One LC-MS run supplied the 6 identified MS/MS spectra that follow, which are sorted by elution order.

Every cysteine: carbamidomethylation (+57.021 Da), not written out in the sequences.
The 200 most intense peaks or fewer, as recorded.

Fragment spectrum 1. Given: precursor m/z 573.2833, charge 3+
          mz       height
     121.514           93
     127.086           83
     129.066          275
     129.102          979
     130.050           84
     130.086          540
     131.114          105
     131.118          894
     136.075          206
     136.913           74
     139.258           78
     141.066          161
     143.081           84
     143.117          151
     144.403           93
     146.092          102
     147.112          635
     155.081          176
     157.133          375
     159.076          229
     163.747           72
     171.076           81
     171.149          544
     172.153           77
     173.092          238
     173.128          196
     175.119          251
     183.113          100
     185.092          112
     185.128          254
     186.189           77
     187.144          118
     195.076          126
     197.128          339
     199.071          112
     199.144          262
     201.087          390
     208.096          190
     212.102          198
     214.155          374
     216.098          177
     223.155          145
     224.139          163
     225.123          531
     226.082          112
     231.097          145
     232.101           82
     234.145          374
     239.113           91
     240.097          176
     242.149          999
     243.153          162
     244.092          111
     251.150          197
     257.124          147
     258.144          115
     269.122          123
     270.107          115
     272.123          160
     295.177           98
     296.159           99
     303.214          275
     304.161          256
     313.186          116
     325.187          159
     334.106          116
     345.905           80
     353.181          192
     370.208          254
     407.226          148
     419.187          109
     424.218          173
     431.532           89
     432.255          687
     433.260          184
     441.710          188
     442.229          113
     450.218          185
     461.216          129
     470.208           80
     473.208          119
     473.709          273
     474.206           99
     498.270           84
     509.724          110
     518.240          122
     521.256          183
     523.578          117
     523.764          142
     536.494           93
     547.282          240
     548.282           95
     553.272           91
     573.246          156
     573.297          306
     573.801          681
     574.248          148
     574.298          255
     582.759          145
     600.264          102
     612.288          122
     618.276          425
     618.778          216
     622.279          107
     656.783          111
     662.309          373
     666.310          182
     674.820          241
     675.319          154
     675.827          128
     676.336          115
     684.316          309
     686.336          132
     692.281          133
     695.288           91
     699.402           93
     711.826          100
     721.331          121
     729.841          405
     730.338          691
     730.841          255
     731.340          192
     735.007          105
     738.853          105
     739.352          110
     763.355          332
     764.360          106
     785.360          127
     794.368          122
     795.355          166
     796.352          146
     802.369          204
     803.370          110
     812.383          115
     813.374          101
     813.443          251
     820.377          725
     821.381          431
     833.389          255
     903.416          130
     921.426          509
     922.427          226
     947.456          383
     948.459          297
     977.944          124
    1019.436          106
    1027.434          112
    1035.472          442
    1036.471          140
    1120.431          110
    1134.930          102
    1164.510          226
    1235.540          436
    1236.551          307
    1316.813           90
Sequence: IQQLAENTGTDDERK
Probability: 99%
Mods: none
Chemical formula: C69H116N22O29
Calculated monoisotopic mass: 1716.8279 Da
Share of listed intensity explained: 53%
Protein match: Phosphoacetylglucosamine mutase (PGM3, A0A671WXV4)
Taxon: Sparus aurata
Ion assignments: 242.15 = b2, 129.10 = y1-H2O, 820.38 = y7, 730.34 = y13-NH3²⁺, 432.26 = y3, 147.11 = y1, 130.09 = y1-NH3, 225.12 = b2-NH3, 921.43 = y8, 1035.47 = y9, 1235.54 = y11, 821.38 = y7 isotope, 618.28 = y11²⁺, 729.84 = y13-H2O²⁺, 201.09 = AE internal, 157.13 = LA-CO internal, 214.16 = a2, 662.31 = y5, 763.36 = y6, 1236.55 = y11 isotope, 303.21 = y2, 730.84 = y13-NH3²⁺ isotope, 370.21 = b3, 185.13 = LA internal, 674.82 = y12²⁺, 547.28 = y4, 173.09 = AE-CO internal, 159.08 = TG internal, 922.43 = y8 isotope, 1164.51 = y10, 618.78 = y11²⁺ isotope, 802.37 = y7-H2O, 353.18 = b3-NH3, 731.34 = y13-NH3²⁺ 2nd isotope, 450.22 = y12³⁺, 433.26 = y3 isotope, 666.31 = y12-NH3²⁺, 216.10 = NT internal, 224.14 = b2-H2O, 243.15 = b2 isotope, 141.07 = TG-H2O internal, 675.32 = y12²⁺ isotope, 257.12 = QQ internal, 582.76 = y10²⁺, 1036.47 = y9 isotope, 903.42 = y8-H2O, 461.22 = y8²⁺, 675.83 = y12²⁺ 2nd isotope, 518.24 = y9²⁺, 794.37 = y14-NH3²⁺, 313.19 = QLA internal, 442.23 = QLAE internal, 226.08 = EN-H2O internal, 244.09 = EN internal, 509.72 = y9-NH3²⁺, 803.37 = y7-H2O isotope, 739.35 = y13²⁺ isotope, 764.36 = y6 isotope, 738.85 = y13²⁺, 548.28 = y4 isotope

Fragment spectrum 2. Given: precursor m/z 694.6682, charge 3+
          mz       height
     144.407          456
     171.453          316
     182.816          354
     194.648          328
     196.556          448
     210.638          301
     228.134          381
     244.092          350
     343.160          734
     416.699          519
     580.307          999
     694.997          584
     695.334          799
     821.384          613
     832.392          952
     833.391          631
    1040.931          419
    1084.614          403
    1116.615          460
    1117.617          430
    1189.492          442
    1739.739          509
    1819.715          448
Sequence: VQDVHQDLDSIHDEYLR
Probability: 90%
Mods: none
Chemical formula: C89H136N26O32
Calculated monoisotopic mass: 2080.9814 Da
Share of listed intensity explained: 35%
Protein match: Desmoplakin (DSP, A0A671Y523)
Taxon: Sparus aurata
Ion assignments: 580.31 = y4, 832.39 = y6, 343.16 = b3, 833.39 = y6 isotope, 416.70 = y6²⁺, 228.13 = b2

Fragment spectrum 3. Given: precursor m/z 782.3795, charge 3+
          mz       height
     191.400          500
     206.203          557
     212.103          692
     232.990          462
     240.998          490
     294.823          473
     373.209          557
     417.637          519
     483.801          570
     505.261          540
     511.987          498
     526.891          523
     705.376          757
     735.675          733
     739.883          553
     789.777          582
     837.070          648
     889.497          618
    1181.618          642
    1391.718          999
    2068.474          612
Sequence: GTITEMAYSPNGAYLATVDDKK
Probability: 90%
Mods: none
Chemical formula: C102H161N25O36S
Calculated monoisotopic mass: 2344.1257 Da
Share of listed intensity explained: 32%
Protein match: WD repeat domain 1 (WDR1, A0A671UEA4)
Taxon: Sparus aurata
Ion assignments: 1391.72 = y13, 705.38 = y6, 889.50 = y8, 373.21 = b4, 739.88 = y14²⁺, 505.26 = y4

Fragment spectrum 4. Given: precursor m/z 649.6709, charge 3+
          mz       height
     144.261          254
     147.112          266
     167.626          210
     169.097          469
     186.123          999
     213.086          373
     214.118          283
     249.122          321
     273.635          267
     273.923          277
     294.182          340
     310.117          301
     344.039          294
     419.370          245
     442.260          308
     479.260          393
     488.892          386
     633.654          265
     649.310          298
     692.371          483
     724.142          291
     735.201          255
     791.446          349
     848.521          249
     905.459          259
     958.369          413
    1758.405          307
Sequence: IGQPAPDFSATAVVNGQFK
Probability: 90%
Mods: none
Chemical formula: C88H135N23O27
Calculated monoisotopic mass: 1945.9898 Da
Share of listed intensity explained: 20%
Protein match: Peroxiredoxin-1 (prdx2, A0A671XQC7)
Taxon: Sparus aurata
Ion assignments: 692.37 = y6, 479.26 = y4, 791.45 = y7, 294.18 = y2, 147.11 = y1

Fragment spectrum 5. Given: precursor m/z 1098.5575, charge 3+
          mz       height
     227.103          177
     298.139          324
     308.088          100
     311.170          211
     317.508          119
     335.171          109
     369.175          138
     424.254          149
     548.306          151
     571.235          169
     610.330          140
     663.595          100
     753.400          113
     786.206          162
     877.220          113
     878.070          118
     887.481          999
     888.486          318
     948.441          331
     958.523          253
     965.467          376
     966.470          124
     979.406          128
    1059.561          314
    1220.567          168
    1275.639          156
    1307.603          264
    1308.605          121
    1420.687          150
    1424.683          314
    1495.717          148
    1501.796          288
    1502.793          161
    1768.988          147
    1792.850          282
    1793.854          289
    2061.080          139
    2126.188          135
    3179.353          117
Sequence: GPNVNTEGPVPNVILPEAASDYTAPEINSSIK
Probability: 90%
Mods: none
Chemical formula: C144H229N37O51
Calculated monoisotopic mass: 3292.6463 Da
Share of listed intensity explained: 70%
Protein match: AHNAK nucleoprotein (AHNAK, A0A671VWS5)
Taxon: Sparus aurata
Ion assignments: 887.48 = y8, 965.47 = b10, 948.44 = b10-NH3, 298.14 = PEA internal, 888.49 = y8 isotope, 1059.56 = y10, 1424.68 = y13, 1793.85 = y17 isotope, 1501.80 = b15, 1792.85 = y17, 958.52 = y9, 311.17 = PNV internal, 227.10 = PE internal, 571.24 = PEAASD internal, 1502.79 = b15 isotope, 1275.64 = b13, 548.31 = y5, 424.25 = PNVI internal, 1495.72 = y14, 369.18 = PEAA internal, 966.47 = b10 isotope

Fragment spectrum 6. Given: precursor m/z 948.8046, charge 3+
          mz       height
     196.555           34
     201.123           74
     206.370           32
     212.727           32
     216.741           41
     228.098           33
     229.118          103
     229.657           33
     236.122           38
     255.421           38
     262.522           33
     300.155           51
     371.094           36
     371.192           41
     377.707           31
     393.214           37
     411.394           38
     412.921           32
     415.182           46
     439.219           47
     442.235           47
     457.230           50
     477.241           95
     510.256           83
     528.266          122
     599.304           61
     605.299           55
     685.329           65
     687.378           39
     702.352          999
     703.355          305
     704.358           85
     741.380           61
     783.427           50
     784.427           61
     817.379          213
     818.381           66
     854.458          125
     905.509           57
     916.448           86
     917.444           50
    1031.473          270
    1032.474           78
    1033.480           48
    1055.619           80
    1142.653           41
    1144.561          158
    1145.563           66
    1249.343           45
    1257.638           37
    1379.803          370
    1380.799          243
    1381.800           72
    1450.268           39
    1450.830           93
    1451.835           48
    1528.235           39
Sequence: EVIDAIAAAISGTAGCSLLDVDPGASTNR
Probability: 90%
Mods: only the fixed ones
Chemical formula: C118H198N34O45S
Calculated monoisotopic mass: 2843.3971 Da
Share of listed intensity explained: 64%
Protein match: Formimidoyltransferase-cyclodeaminase (FTCD, A0A671YZ77)
Taxon: Sparus aurata
Ion assignments: 702.35 = y7, 703.36 = y7 isotope, 1031.47 = y10, 817.38 = y8, 1144.56 = y11, 854.46 = b9, 528.27 = b5, 229.12 = b2, 477.24 = y4, 916.45 = y9, 704.36 = y7 2nd isotope, 510.26 = b5-H2O, 1032.47 = y10 isotope, 201.12 = a2, 818.38 = y8 isotope, 1145.56 = y11 isotope, 685.33 = y7-NH3, 605.30 = y6, 300.16 = IDA internal, 457.23 = b4, 783.43 = b8, 917.44 = y9 isotope, 1033.48 = y10 2nd isotope, 439.22 = b4-H2O, 371.19 = DAIA internal, 1257.64 = y12

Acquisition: The sample was taken from Sparus aurata. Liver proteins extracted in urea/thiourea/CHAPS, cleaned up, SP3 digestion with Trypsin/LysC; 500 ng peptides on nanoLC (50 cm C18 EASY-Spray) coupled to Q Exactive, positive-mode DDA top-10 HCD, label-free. The sample: material: liver; trial: overcrowding; time: 54 days. Proteins were cut into peptides with trypsin. The mass spectrometer was Q Exactive.